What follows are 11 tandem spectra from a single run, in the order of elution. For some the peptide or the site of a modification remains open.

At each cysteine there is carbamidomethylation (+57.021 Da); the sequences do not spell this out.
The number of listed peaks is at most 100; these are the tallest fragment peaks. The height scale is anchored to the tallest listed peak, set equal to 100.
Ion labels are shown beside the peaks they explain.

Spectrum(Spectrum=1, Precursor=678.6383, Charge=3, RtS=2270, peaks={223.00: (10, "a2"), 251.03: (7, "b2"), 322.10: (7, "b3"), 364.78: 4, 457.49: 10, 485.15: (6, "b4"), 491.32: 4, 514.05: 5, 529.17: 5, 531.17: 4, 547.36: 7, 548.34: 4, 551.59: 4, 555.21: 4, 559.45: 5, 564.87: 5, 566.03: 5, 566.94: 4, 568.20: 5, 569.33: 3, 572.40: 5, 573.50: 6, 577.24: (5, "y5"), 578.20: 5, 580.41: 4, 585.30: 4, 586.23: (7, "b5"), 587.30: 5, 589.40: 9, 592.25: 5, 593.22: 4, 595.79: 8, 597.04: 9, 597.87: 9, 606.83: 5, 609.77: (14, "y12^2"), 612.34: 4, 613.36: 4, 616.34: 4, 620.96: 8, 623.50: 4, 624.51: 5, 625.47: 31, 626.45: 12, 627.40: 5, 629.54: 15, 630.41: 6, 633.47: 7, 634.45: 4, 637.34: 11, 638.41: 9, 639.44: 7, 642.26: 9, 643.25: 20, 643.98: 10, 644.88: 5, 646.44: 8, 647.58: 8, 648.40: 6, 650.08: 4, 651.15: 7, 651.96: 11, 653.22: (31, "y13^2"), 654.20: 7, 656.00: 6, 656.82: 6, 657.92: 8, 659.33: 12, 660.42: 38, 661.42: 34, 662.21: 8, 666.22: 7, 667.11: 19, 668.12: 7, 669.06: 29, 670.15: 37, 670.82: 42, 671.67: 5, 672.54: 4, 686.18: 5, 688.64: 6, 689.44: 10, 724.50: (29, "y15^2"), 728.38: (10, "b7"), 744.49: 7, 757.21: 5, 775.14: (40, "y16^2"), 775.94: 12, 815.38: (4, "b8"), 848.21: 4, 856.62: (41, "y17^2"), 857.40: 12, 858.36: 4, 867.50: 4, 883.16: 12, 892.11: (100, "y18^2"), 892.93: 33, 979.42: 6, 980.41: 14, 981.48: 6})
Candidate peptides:
#1 SYAYTAASSSADGHSPAFSR isolated at M+1 [confident, 99%]
Explained intensity: 28%

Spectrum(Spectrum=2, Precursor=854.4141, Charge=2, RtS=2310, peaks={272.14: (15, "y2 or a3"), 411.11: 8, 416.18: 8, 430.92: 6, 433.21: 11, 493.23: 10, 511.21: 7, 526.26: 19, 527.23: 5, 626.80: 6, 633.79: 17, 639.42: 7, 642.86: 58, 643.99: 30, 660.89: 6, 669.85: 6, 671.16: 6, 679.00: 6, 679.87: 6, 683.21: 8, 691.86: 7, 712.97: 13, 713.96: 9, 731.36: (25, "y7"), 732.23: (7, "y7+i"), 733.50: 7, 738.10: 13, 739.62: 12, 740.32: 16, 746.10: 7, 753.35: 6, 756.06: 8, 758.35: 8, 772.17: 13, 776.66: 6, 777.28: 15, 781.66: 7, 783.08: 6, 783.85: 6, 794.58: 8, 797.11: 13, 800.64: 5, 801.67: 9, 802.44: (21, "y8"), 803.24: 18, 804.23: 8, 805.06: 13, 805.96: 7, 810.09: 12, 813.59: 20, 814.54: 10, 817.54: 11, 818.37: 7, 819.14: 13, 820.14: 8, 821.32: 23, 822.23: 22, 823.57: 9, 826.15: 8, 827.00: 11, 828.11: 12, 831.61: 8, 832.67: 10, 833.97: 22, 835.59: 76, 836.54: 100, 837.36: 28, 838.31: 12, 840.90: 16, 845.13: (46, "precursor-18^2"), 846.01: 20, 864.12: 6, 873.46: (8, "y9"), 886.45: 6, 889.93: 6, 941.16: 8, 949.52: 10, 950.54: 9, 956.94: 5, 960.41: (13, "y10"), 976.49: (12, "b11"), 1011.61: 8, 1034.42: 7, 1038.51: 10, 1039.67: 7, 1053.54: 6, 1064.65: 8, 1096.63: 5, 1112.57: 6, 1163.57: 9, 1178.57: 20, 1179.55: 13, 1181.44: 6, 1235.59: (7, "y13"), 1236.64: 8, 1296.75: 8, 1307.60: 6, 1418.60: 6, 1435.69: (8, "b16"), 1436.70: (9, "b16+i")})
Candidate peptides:
#1 ALDTASSTSAASSDGLPR isolated at M+1 [fairly confident, 90%]
Explained intensity: 13%

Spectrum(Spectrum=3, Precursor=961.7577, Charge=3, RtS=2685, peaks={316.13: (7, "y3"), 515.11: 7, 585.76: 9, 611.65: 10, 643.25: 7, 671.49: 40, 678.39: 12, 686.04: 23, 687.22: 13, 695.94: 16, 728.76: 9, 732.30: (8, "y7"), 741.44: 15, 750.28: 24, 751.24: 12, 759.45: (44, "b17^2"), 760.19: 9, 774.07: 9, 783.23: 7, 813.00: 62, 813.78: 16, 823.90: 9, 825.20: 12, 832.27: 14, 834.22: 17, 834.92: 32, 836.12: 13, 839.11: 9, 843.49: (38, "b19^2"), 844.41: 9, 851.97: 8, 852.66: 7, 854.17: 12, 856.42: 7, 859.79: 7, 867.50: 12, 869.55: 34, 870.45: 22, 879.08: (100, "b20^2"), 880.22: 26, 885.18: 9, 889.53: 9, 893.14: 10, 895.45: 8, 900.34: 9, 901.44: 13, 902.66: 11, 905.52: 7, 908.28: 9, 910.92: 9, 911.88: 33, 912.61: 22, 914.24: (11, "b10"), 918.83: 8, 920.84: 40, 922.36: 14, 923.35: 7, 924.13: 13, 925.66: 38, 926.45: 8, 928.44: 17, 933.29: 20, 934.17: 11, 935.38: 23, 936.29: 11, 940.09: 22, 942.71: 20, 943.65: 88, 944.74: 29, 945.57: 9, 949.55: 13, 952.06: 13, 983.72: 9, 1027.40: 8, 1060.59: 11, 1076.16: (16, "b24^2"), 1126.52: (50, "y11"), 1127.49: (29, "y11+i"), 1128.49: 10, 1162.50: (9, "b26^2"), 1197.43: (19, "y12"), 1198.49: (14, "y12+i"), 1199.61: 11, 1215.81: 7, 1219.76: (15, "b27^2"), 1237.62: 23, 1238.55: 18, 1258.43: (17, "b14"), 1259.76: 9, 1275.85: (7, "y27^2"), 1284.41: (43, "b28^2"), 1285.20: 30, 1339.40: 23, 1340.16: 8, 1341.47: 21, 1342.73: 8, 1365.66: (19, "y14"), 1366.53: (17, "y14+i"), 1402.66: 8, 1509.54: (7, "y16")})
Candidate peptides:
#1 SASSSSAAQHATTADGSPAAPAPEGDDEPSL isolated at M+1 [fairly confident, 90%]
Explained intensity: 26%

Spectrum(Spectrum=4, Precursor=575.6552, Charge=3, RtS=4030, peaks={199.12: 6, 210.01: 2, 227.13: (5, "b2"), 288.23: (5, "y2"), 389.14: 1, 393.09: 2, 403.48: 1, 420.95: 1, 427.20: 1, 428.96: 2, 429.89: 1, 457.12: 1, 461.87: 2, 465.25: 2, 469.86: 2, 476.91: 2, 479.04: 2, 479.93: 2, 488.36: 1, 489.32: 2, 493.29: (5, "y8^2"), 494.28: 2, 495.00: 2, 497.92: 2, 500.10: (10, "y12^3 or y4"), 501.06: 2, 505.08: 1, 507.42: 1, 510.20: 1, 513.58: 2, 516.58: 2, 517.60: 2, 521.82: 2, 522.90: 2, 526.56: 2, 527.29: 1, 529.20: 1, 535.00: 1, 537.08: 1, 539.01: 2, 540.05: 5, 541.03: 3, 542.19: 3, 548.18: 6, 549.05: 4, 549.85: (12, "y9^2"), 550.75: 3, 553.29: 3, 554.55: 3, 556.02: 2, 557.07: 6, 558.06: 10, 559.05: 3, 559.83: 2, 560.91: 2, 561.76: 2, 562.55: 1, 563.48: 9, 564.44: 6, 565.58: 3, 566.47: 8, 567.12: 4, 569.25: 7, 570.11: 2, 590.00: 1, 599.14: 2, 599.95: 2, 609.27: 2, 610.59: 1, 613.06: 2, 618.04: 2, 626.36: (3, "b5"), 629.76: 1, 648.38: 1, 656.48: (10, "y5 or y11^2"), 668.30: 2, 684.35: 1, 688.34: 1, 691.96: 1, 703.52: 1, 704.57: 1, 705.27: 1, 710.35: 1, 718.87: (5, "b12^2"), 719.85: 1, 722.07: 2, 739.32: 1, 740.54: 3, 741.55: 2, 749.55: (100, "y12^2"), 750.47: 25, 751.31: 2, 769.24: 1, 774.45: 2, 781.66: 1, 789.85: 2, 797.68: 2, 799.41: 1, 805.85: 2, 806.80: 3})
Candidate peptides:
#1 LIWNVLEAERPDLR isolated at M+1 [confident, 99%]
Explained intensity: 40%

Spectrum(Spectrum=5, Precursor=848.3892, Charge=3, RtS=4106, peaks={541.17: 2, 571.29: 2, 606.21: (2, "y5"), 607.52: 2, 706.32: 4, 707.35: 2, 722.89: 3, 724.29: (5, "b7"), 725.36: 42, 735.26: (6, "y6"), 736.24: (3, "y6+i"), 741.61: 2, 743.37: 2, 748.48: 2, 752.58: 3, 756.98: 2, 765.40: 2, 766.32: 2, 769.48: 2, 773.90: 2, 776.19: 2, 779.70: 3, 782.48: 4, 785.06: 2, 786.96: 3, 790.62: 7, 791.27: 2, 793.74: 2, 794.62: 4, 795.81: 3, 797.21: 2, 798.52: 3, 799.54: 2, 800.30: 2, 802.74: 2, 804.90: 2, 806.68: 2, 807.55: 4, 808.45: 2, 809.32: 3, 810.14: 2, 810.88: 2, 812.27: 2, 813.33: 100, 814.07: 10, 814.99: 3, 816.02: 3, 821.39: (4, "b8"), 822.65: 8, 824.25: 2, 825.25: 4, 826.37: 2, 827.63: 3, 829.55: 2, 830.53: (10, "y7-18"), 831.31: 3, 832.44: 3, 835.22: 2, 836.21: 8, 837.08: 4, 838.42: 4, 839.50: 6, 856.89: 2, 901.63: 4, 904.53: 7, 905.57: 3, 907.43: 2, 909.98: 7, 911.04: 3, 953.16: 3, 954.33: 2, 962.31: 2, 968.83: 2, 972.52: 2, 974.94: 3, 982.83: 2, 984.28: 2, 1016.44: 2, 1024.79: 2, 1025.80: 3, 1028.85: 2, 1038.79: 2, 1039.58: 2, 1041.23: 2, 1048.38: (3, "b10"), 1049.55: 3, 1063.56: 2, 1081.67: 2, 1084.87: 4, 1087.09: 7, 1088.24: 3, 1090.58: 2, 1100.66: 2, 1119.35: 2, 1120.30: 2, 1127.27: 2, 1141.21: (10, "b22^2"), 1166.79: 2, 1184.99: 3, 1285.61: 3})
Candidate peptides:
#1 SGFAMTEPQVASSDATNIECAISR isolated at M+1 [fairly confident, 90%]
Explained intensity: 10%

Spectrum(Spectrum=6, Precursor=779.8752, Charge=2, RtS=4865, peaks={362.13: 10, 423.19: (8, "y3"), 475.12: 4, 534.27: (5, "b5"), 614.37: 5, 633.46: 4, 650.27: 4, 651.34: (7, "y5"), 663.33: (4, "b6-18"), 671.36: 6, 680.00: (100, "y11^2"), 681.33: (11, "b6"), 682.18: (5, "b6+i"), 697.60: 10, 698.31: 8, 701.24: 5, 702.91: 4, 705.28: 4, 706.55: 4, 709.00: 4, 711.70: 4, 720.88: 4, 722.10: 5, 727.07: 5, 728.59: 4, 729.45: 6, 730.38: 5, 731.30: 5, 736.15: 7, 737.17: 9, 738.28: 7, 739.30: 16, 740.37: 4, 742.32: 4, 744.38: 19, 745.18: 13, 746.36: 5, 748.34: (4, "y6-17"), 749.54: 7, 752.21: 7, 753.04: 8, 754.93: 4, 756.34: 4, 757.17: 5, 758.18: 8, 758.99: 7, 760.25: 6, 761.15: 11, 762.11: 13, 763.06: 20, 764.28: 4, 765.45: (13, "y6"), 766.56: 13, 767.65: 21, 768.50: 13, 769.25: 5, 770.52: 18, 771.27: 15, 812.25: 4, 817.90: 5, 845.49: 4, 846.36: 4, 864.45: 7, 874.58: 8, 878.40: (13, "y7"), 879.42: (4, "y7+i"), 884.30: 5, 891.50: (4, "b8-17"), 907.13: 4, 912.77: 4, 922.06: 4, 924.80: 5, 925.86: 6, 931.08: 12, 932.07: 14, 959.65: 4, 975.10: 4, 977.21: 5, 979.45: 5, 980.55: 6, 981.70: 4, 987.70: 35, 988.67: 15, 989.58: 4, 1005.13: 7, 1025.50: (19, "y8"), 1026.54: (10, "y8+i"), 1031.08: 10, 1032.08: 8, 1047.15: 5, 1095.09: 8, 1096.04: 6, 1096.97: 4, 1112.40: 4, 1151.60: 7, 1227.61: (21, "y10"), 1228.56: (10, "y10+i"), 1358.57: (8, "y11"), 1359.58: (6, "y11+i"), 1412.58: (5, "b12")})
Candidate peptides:
#1 SIMN[Deamidated]SFINDIFEK [confident, 98%]
Error: -1.7 ppm
Explained intensity: 30%

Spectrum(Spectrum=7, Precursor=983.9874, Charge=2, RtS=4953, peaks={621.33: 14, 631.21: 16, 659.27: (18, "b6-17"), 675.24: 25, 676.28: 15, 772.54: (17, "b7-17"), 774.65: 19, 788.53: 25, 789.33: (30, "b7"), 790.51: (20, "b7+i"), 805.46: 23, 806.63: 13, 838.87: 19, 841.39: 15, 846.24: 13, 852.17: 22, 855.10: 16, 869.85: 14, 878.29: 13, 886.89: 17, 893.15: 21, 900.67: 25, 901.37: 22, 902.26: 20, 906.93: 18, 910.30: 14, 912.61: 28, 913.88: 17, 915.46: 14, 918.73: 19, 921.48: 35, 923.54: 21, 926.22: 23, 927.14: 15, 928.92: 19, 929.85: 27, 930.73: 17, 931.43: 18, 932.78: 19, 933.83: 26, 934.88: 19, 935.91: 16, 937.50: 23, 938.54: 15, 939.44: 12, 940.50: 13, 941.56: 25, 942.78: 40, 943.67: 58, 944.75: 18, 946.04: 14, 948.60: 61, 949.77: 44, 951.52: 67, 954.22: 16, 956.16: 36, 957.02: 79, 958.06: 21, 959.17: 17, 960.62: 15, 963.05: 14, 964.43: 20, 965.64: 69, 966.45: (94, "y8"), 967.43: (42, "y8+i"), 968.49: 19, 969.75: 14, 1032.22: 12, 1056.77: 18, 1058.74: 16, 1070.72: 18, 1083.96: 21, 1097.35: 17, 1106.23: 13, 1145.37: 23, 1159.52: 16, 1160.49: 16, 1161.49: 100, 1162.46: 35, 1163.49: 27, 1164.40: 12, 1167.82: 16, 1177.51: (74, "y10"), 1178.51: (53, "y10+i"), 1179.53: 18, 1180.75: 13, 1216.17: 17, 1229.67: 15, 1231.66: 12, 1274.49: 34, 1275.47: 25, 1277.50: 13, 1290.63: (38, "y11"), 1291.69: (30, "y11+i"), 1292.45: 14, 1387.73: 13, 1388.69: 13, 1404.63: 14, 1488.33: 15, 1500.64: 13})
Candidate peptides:
#1 LGNFMILPNM[Oxidation]ESIDDIK isolated at M+1 [leaning, 65%]

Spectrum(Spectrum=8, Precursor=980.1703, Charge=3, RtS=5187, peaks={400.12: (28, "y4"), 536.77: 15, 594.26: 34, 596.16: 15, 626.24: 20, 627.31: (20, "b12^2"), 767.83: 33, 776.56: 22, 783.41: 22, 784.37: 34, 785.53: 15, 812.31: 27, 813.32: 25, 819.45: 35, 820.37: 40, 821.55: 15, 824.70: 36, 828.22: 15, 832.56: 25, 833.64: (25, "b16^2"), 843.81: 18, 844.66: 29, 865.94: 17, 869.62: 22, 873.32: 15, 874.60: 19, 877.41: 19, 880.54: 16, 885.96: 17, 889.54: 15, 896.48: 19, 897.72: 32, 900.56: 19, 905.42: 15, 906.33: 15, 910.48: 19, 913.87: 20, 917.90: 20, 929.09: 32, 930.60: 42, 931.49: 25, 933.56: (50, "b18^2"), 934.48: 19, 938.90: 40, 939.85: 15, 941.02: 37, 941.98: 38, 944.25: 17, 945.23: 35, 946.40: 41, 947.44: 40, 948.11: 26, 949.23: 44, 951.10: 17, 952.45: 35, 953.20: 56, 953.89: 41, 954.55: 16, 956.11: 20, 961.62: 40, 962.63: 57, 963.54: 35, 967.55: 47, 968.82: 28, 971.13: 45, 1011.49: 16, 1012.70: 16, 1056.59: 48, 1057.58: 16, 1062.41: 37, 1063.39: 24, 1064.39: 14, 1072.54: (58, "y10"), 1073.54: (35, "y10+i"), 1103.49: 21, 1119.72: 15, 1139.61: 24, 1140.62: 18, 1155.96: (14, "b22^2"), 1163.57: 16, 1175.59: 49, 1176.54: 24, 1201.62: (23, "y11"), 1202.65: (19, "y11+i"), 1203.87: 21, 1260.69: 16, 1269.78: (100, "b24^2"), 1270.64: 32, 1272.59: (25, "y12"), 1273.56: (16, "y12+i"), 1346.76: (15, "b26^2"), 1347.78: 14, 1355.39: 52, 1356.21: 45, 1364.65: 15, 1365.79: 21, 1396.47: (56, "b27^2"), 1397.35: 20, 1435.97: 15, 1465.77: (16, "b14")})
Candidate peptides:
#1 MVLAASGLEHDELVSIAEPM[Oxidation]LSDLPGVK isolated at M+1 [leaning, 75%]

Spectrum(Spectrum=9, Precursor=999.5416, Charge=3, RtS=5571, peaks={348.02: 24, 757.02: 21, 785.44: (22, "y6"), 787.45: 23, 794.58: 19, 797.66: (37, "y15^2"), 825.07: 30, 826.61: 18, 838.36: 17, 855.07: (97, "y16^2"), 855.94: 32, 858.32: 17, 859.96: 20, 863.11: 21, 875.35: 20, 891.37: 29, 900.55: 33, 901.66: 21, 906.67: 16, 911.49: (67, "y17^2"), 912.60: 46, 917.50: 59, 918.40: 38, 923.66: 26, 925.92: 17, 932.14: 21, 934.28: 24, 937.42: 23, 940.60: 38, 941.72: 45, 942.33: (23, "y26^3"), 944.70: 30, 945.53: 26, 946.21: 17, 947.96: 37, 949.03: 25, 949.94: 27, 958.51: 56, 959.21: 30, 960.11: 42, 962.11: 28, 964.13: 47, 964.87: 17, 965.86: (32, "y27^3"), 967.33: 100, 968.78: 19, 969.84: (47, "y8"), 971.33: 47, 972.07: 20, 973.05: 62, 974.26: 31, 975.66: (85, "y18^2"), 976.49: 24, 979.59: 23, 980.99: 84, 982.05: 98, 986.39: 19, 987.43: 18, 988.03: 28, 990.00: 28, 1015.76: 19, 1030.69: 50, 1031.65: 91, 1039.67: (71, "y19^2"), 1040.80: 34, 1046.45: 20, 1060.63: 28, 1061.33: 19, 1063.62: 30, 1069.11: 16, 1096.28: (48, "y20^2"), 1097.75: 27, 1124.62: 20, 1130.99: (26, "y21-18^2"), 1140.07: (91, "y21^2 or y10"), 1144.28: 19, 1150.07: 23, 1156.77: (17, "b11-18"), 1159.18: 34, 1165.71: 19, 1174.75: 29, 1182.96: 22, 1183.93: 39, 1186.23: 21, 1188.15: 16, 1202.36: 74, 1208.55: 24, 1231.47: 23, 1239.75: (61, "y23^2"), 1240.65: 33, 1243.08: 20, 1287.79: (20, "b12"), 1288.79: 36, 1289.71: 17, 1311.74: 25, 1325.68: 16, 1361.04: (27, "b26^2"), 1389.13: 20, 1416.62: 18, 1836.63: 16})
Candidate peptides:
#1 TAVFVLSSLQQIDPTAGQVAALVLCHTR isolated at M+1 [confident, 99%]
Explained intensity: 23%

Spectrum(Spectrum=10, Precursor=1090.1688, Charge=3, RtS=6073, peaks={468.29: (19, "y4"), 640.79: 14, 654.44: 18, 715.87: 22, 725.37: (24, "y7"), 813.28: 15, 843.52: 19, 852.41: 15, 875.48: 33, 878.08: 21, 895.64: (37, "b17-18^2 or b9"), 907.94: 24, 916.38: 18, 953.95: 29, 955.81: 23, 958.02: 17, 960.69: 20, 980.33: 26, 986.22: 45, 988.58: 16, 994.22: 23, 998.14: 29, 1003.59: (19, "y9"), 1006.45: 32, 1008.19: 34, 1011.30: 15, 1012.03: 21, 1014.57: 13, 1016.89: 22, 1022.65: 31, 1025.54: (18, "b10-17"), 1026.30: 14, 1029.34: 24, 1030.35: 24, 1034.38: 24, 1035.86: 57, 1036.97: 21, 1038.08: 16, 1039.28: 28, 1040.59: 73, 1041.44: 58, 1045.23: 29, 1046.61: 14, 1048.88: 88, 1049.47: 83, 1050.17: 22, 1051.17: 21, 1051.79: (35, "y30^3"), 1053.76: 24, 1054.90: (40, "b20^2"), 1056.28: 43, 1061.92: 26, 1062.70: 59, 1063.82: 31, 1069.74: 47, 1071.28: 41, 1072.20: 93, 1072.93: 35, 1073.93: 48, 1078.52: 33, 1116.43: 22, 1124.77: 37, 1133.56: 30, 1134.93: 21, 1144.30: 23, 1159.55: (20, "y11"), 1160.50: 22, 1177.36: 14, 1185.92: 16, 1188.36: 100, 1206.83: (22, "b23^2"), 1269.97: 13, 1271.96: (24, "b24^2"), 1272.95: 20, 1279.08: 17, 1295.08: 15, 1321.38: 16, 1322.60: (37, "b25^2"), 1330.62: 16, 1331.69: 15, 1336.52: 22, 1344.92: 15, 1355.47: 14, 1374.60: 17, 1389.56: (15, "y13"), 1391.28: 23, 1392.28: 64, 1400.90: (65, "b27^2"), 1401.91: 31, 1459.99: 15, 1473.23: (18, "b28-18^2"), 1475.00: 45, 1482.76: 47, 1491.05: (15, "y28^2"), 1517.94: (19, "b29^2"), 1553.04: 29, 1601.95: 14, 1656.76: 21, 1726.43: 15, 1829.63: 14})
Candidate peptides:
#1 DGDPAKVPDFVEGMVYSATEGVM[Oxidation]MTGVYASK isolated at M+1 [doubtful, 30%]
#2 DGDPAKVPDFVEGMVYSATEGVMM[Oxidation]TGVYASK isolated at M+1 [doubtful, 15%]
Same sequence; the site is what is uncertain.

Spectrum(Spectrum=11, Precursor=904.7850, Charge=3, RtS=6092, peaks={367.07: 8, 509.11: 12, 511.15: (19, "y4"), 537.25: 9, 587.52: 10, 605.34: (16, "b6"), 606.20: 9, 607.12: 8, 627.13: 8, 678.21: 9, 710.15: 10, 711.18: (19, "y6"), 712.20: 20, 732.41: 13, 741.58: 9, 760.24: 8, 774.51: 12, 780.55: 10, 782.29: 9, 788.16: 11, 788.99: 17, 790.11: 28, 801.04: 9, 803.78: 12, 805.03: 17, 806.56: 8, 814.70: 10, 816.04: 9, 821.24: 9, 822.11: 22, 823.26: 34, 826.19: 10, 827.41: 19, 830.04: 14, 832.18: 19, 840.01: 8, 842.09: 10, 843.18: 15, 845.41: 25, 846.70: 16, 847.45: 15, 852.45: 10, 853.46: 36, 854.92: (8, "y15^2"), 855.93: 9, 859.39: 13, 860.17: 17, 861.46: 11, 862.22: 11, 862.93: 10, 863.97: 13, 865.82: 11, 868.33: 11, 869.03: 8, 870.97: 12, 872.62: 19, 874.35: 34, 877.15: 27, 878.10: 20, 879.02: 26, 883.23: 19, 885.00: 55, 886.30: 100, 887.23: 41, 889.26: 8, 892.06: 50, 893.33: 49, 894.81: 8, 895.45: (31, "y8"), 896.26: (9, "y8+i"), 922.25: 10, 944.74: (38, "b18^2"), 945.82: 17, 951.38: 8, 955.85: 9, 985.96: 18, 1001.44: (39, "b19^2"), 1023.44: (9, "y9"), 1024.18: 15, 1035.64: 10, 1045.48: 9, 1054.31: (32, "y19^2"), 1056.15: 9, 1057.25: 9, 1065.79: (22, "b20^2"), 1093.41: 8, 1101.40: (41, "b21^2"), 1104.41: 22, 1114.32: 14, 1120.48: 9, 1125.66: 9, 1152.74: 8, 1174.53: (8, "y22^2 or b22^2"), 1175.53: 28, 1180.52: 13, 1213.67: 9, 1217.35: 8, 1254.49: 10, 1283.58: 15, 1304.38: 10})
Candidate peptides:
#1 YLSAAVPDEGSQMLLLQAIEAFCGK isolated at M+1 [leaning, 65%]
#2 YLSAAVPDEGSQ[Deamidated]MLLLQAIEAFCGK [doubtful, 5%]
A deamidated peptide is hard to tell from a heavier isotope of the unmodified one.

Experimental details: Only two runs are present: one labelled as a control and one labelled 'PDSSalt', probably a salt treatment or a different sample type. Peptides were generated by digestion with trypsin. Precursor fragmentation: CID. Fragment m/z values are accurate only to about 0.5.